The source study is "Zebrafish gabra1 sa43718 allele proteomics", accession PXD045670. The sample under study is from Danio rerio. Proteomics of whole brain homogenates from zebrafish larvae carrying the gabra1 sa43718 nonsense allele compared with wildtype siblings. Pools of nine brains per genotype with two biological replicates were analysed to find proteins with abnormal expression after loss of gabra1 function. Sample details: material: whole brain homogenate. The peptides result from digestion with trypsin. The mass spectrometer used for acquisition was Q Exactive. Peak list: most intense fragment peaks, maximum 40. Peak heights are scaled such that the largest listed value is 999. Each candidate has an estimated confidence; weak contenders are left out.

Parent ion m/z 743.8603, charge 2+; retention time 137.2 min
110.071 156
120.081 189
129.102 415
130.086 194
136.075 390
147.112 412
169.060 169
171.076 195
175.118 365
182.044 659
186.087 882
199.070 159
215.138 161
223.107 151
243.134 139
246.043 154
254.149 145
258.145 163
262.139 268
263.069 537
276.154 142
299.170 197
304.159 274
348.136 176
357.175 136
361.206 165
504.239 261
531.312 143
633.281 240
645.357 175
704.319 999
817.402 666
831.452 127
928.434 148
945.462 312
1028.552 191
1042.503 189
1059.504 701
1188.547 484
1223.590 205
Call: ANLENQIAEAEER
Chance of being right: 0.99
Mods: none | Calculated monoisotopic mass: 1485.7059 Da | Mass error: +0.1 ppm | Share of listed intensity explained: 52% | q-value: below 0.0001 | Taxon: Danio rerio | Neutral mass: 1485.706 Da | Residues the ladder does not order: A1-N2, A10-E11
What each peak is: 169.060 is b2-NH3; 175.118 is y1; 186.087 is b2; 215.138 is internal-LE-CO; 243.134 is internal-LE; 299.170 is b3; 304.159 is y2; 357.175 is internal-NLE; 504.239 is y4; 633.281 is y5; 704.319 is y6; 817.402 is y7; 928.434 is y8-NH3; 945.462 is y8; 1059.504 is y9; 1188.547 is y10